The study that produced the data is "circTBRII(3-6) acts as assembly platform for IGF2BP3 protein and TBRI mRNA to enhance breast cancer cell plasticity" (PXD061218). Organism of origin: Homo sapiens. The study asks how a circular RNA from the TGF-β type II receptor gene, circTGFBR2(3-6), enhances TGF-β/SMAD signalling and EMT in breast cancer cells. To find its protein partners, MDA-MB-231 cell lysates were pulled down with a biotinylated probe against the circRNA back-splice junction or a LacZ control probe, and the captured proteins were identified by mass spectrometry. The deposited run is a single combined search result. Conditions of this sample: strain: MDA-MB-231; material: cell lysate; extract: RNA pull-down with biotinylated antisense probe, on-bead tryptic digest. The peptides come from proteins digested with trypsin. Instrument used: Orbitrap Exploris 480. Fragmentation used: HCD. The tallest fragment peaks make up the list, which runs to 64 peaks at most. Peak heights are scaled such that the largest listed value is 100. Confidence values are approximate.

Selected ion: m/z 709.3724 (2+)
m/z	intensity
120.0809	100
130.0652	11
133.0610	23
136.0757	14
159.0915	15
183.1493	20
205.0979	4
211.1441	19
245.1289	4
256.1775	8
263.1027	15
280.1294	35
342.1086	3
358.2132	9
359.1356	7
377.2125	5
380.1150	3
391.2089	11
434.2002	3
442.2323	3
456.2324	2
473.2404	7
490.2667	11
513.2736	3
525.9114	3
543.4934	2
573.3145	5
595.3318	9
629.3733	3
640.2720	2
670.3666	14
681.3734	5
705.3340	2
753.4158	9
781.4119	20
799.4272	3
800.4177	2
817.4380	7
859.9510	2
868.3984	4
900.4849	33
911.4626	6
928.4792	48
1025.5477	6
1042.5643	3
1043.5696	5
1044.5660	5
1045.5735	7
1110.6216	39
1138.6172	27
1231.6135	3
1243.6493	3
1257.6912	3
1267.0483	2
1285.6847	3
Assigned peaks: 133.0610 -> y1+ +N | 280.1294 -> y2+ +F | 490.2667 -> y4+ +PI | 256.1775 -> b2+ +RV | 595.3318 -> b5+ +PQN | 781.4119 -> b6+ +W | 391.2089 -> b6++ | 928.4792 -> b7+ +F | 513.2736 -> b8++ +P | 1138.6172 -> b9+ +I | 1285.6847 -> b10+ +F | 263.1027 -> y2-NH3+ | 473.2404 -> y4-NH3+ | 456.2324 -> b7-NH3++ | 753.4158 -> a6+ | 900.4849 -> a7+ | 1110.6216 -> a9+ | 1257.6912 -> a10+ | 183.1493 -> internal PI-CO | 211.1441 -> internal PI | 245.1289 -> internal FP | 358.2132 -> internal FPI | 120.0809 -> imm F | 159.0915 -> imm W
Ranked matches:
- RVPQNWFPIFN	very high, 99%
PTMs: none
Theoretical neutral mass: 1416.7303 Da
Mass error: -0.0 ppm
Bond coverage: 7 of 10
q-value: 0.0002
Source protein: Mitochondrial genome maintenance exonuclease 1 (MGME1, Q9BQP7)
Residues: 95-105
Cleavage: one end was not made by the enzyme
Order not fixed by the main ion series: R1-V2, P3-N5